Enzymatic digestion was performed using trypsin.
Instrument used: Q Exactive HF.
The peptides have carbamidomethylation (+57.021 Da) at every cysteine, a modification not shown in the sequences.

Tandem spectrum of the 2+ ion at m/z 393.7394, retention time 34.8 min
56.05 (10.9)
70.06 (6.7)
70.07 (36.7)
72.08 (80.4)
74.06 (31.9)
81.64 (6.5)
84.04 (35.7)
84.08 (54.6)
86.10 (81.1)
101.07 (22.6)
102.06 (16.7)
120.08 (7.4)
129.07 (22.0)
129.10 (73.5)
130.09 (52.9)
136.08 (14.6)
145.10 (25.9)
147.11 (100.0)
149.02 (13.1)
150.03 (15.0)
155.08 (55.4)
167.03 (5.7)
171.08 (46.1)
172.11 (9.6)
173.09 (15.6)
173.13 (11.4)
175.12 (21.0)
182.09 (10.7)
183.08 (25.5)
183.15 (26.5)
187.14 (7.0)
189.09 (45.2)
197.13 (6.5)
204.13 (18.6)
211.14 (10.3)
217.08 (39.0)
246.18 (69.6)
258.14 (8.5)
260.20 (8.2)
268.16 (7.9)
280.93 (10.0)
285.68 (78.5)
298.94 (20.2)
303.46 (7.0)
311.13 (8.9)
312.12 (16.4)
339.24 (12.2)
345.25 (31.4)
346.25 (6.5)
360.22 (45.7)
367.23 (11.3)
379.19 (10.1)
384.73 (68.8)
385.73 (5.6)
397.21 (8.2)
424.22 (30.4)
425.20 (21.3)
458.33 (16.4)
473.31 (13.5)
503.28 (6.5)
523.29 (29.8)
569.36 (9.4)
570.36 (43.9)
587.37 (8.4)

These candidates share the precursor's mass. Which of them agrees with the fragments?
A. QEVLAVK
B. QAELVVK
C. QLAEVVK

The answer is B, QAELVVK.

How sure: firm
Peaks accounted for: imm. V at 72.08 | imm. E-H2O at 84.04 | imm. K-NH3 at 84.08 | imm. L/I at 86.10 | a1 at 101.07 | imm. E at 102.06 | y1-H2O at 129.10 | y1-NH3 at 130.09 | y1 at 147.11 | a2 at 172.11 | b2-H2O at 182.09 | b2-NH3 at 183.08 | y2 at 246.18 | b3-H2O at 311.13 | b3-NH3 at 312.12 | y3 at 345.25 | p-H2O++ at 384.73 | b4-H2O at 424.22 | b4-NH3 at 425.20 | y4 at 458.33 | b5-H2O at 523.29 | y5-H2O at 569.36 | y5 at 587.37